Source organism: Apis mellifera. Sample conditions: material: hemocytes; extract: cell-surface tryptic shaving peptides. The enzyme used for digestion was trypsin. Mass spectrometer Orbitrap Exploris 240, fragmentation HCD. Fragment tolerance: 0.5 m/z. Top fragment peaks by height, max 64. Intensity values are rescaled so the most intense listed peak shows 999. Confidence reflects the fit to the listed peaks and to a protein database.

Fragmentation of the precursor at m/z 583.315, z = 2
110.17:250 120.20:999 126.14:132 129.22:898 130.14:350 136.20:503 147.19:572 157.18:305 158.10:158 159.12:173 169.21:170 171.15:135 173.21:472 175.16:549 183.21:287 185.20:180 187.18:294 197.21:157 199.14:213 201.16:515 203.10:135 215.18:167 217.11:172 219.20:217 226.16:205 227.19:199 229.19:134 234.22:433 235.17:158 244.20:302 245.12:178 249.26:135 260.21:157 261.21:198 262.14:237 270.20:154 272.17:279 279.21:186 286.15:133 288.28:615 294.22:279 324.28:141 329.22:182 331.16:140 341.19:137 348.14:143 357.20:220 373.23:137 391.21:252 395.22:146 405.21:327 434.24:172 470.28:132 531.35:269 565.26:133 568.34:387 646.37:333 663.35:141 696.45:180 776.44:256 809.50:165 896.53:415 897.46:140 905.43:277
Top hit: GVISLQYGSNK
Assignment confidence: 99%
PTMs: none | Formula: C51H84N14O17 | Theoretical neutral mass: 1164.6139 Da | Intensity explained: 31% | Protein match: Transgelin (408572, A0A7M7R2L6) | Taxon: Apis mellifera | Observed mass: 1164.615 Da | Order not shown by the fragments: G1-V2
Explained peaks:
129.22 a2 or y1-H2O
136.20 imm. Y
147.19 y1
157.18 b2
244.20 y2-NH3
261.21 y2
270.20 b3
329.22 a4
348.14 y3
357.20 b4
405.21 y4
470.28 b5
568.34 y5
696.45 y6
809.50 y7
896.53 y8
897.46 y8 iso1